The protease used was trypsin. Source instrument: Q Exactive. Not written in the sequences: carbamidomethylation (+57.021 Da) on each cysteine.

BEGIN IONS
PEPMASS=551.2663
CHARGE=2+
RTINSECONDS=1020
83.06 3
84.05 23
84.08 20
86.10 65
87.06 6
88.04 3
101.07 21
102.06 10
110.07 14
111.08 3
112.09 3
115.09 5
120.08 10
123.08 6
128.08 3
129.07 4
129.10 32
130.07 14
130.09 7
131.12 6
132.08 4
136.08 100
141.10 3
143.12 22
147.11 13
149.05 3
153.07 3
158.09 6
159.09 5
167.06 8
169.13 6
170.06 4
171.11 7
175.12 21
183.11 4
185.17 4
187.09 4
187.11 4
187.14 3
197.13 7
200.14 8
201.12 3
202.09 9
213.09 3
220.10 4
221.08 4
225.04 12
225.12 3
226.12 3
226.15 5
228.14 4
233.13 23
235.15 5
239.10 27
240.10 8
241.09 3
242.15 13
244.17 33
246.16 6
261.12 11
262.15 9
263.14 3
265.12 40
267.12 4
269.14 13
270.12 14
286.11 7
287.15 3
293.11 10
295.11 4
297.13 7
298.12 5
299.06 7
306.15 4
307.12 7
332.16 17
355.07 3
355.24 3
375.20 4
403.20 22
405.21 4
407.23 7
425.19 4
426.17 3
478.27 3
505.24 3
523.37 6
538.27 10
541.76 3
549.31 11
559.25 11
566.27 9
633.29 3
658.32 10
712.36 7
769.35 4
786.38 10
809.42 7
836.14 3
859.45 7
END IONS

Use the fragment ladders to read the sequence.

Precursor m/z 551.2663 at 2+ works out to 1100.518 Da neutral mass.

The y series is read from the C-terminus and starts from water plus a proton (19.018):
y1 147.11: +128.09 = K
y2 244.17: +97.06 = P
y3 407.23: +163.06 = Y
y4 478.27: +71.04 = A
y5 549.31: +71.04 = A
y6 712.36: +163.05 = Y
y7 809.42: +97.06 = P
Beyond the last y ion, up to the whole peptide (MH+): 292.11 = a gap that fits E + Y (order open)

So far the sequence reads <292.11>PYAAYPK, with masses in place of the unread parts.

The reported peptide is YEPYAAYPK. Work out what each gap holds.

- YE: calculated 292.106, observed 292.11
Whole peptide: calculated 1100.518 Da, measured 1100.518.

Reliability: secure, 99%
Ion assignments:
| m/z | ion |
|---|---|
| 84.05 | E-H2O immonium |
| 84.08 | K-NH3 immonium |
| 102.06 | E immonium |
| 129.10 | y1-H2O |
| 130.09 | y1-NH3 |
| 136.08 | Y immonium |
| 147.11 | y1 |
| 226.15 | y2-H2O |
| 244.17 | y2 |
| 265.12 | a2 |
| 293.11 | b2 |
| 306.15 | internal YAA |
| 332.16 | internal PYA |
| 403.20 | internal PYAA |
| 405.21 | y7++ |
| 407.23 | y3 |
| 478.27 | y4 |
| 549.31 | y5 |
| 712.36 | y6 |
| 809.42 | y7 |